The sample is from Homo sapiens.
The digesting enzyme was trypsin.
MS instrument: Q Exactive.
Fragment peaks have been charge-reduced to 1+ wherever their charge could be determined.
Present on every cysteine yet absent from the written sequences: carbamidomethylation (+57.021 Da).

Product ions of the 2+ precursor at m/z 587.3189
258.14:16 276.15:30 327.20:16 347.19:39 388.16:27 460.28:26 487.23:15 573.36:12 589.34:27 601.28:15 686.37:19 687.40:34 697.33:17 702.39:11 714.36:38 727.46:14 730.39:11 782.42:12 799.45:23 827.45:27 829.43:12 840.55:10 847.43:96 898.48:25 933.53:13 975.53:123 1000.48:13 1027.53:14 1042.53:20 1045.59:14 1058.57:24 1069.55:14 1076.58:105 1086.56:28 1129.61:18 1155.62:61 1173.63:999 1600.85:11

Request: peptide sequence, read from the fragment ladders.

Precursor: m/z 587.3189; charge: 2+; neutral mass: 1172.623 Da.

The y series goes from the C-terminus, and its starting value is water plus a proton (19.018):
y2 276.15: +257.13 = a mass that would fit A + W, or E + K, or R + T
y3 347.19: +71.04 = A
y4 460.28: +113.09 = L/I
y5 573.36: +113.08 = L/I
y6 687.40: +114.04 = N
y7 847.43: +160.03 = C(+57.02)
y8 975.53: +128.10 = K
y9 1076.58: +101.05 = T
From: last y ion; to: whole peptide (MH+); difference: 97.05 = P

b ions read from the N-terminal end; the starting point is a proton (1.007):
b ion 327.20: +326.19 = unidentified residues
b ion 487.23: +160.03 = C(+57.02)
b ion 601.28: +114.05 = N
b ion 714.36: +113.08 = L/I
b ion 827.45: +113.09 = L/I
b ion 898.48: +71.03 = A
b ion 1027.53: +129.05 = E
(MH+ - H2O) less the final b ion: 128.09 = K

We match the spectrum to PTKCNLLAEK, calculated mass 1172.622 Da. Telling L from I takes more than these masses.

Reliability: 99%
Annotation: 258.14 is y2-H2O, 276.15 is y2, 327.20 is b3, 347.19 is y3, 388.16 is internal-CNL, 460.28 is y4, 487.23 is b4, 573.36 is y5, 601.28 is b5, 687.40 is y6, 697.33 is b6-NH3, 714.36 is b6, 799.45 is a7, 827.45 is b7, 829.43 is y7-H2O, 847.43 is y7, 898.48 is b8, 975.53 is y8, 1027.53 is b9, 1058.57 is y9-H2O, 1076.58 is y9, 1173.63 is prec